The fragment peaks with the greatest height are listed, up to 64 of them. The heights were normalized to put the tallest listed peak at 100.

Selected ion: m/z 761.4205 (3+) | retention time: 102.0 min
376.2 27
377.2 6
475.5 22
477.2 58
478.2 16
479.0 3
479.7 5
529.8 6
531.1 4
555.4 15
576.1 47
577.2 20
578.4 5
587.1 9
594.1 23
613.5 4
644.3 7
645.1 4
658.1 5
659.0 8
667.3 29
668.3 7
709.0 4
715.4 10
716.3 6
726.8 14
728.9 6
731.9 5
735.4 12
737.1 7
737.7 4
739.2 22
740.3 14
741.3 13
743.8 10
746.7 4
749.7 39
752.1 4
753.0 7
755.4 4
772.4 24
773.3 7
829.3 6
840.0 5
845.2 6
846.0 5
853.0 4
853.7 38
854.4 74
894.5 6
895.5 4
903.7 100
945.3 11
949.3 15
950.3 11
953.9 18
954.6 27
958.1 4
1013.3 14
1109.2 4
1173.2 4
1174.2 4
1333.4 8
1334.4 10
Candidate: (tmt)-SITIANQTN(deam)C(cam)PLYVTK(tmt) 65%; (tmt)-SITIAN(deam)QTNC(cam)PLYVTK(tmt) 25%; (tmt)-SITIANQ(deam)TNC(cam)PLYVTK(tmt) 5%
These differ only in where the modification sits.
From protein: Dihydropyrimidinase-related protein 2 (Dpysl2, O08553)
Protein positions: 239-254
Observed mass: 2281.240 Da
Marked peaks for the first candidate: 376.2 -> y1 | 377.2 -> y1 isotope | 475.5 -> y6(2+) | 477.2 -> y2 | 478.2 -> y2 isotope | 529.8 -> b8(2+) | 531.1 -> b3 | 555.4 -> y7(2+) | 576.1 -> y3 | 577.2 -> y3 isotope | 587.1 -> b9(2+) | 644.3 -> b4 | 645.1 -> b4 isotope | 667.3 -> b10(2+) | 715.4 -> b5 | 716.3 -> b5 isotope | 739.2 -> y4 | 755.4 -> precursor-H2O(3+) | 772.4 -> b12(2+) | 829.3 -> b6 | 854.4 -> b13(2+) | 903.7 -> b14(2+) | 949.3 -> y6 | 950.3 -> y6 isotope | 953.9 -> b15(2+) | 1333.4 -> b10

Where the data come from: Organism: Mus musculus. Proteolysis: trypsin. The fragmentation method was CID. Low-resolution MS/MS; allow 0.5 m/z on fragment masses.